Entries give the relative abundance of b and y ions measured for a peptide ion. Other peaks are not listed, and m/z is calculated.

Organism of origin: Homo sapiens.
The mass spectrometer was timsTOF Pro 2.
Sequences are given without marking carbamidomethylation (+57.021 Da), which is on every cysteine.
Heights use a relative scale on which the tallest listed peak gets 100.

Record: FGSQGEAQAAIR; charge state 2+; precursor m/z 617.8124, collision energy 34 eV
(205.10 73)(b2) (558.34 8)(y5) (629.37 100)(y6) (677.29 35)(b7) (758.42 66)(y7) (815.44 43)(y8)
(943.50 52)(y9) (1030.53 62)(y10) (1060.51 59)(b11) (1087.55 46)(y11)

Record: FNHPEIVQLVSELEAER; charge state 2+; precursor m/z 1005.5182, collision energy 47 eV
(375.20 77)(y3) (399.18 91)(b3) (738.36 40)(b6) (833.40 74)(y7) (837.43 100)(b7) (1177.64 58)(b10)
(1272.68 78)(y11) (1611.86 10)(y14)

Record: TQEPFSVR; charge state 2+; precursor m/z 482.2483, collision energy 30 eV
(359.16 42)(b3) (361.22 39)(y3) (508.29 41)(y4) (605.34 100)(y5) (690.31 29)(b6) (734.38 88)(y6)
(862.44 18)(y7)

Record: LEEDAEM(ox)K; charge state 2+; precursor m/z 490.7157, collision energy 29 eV
(243.13 94)(b2) (294.15 51)(y2) (609.25 79)(y5) (738.30 100)(y6) (867.34 94)(y7)

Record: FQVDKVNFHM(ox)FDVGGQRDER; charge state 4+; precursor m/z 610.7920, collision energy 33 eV
(276.13 73)(b2) (304.16 41)(y2) (458.73 100)(y8^2+) (490.23 58)(b4) (516.25 100)(y9^2+) (589.78 66)(y10^2+)
(631.80 65)(b10^2+) (663.30 62)(y11^2+) (717.39 42)(b6) (731.83 85)(y12^2+) (762.85 58)(b12^2+) (862.38 60)(y14^2+)
(911.92 43)(y15^2+) (978.50 16)(b8) (1031.49 65)(y9) (1033.48 48)(y17^2+) (1178.55 33)(y10)

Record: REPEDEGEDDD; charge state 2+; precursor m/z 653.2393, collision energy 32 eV
(364.10 69)(y3) (512.25 89)(b4) (627.27 96)(b5) (679.21 66)(y6) (756.32 80)(b6) (813.34 100)(b7)
(942.38 63)(b8) (1020.33 87)(y9) (1057.41 43)(b9) (1172.43 22)(b10)